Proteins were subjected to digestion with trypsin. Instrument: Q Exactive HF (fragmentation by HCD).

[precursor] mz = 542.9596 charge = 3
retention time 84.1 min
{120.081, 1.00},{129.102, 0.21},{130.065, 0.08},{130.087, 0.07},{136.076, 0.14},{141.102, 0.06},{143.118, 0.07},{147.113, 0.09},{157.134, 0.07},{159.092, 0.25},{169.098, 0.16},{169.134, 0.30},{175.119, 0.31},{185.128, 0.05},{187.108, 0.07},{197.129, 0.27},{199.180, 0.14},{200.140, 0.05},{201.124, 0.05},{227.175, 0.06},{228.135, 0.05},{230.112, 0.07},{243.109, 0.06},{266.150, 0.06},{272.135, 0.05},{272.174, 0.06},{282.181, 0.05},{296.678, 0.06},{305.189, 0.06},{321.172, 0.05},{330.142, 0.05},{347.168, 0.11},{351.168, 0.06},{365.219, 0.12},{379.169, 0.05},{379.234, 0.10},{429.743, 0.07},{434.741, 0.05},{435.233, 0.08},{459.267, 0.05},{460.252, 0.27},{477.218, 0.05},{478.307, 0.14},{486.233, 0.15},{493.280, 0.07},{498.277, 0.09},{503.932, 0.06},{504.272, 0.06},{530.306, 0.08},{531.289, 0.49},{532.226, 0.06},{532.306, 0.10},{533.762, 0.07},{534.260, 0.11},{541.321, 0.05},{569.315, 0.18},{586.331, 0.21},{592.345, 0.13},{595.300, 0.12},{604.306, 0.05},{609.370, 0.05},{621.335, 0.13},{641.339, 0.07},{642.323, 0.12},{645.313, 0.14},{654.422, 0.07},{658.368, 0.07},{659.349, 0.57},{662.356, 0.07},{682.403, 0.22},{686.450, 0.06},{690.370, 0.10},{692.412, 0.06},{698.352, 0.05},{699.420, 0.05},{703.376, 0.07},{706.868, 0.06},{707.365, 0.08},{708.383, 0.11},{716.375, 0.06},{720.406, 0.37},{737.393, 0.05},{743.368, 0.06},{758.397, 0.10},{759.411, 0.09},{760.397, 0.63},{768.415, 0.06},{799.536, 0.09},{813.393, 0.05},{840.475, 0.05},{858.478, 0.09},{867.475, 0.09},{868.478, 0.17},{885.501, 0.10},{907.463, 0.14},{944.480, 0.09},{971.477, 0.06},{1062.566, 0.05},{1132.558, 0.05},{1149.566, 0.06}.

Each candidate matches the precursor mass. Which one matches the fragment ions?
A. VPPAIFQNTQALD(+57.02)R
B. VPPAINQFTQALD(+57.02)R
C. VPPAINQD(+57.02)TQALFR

Candidate B.

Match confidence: fairly confident
Explained peaks: 120.081 (imm(F)), 760.397 (y6), 659.349 (y5), 531.289 (y4), 720.406 (b7), 175.119 (y1), 169.134 (a2), 460.252 (y3), 197.129 (b2), 169.098 (internal PA), 907.463 (y7), 478.307 (b5), 592.345 (b6), 621.335 (internal PPAINQ), 642.323 (y5-17), 365.219 (b4), 347.168 (y2), 379.234 (internal PPAI), 867.475 (b8), 707.365 (y12-17^2), 641.339 (y5-18), 703.376 (b7-17), 157.134 (internal AI-28), 493.280 (internal PPAIN), 230.112 (internal TQ), 243.109 (internal NQ), 743.368 (y6-17), 266.150 (y4^2), 1149.566 (y9), 706.868 (y12-18^2), 141.102 (internal PA-28), 692.412 (a7), 200.140 (internal IN-28), 185.128 (internal AI), 282.181 (internal PAI), 330.142 (y2-17), 321.172 (y5-18^2), 228.135 (internal IN)